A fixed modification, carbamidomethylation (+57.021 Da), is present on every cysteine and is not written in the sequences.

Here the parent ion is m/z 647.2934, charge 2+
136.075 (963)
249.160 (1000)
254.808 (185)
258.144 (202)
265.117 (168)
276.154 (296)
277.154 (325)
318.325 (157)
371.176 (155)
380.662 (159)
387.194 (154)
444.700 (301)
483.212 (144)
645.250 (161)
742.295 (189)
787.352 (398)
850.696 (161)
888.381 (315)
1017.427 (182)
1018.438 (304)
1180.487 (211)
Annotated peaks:
y2 +EK 276.154
y6 787.352
y7 +T 888.381
y7^2 444.700
y8 +E 1017.427
y9 +Y 1180.487
b2 +IY 277.154
b8 1018.438
y2-18 258.144
y3-18 387.194
a2 249.160
Imm-Y 136.075
Candidate: IYETHNMEEK
Certainty: 0.99
PTMs: none
Formula: C55H84N14O20S
Monoisotopic mass: 1292.5707 Da
Precursor error: +1.2 ppm
Share of listed intensity explained: 76%
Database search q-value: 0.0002

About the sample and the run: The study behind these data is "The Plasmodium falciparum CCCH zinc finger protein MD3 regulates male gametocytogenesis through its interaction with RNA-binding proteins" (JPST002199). Sample conditions: organism: Plasmodium falciparum. The protein sample was treated with trypsin for digestion. These are HCD spectra.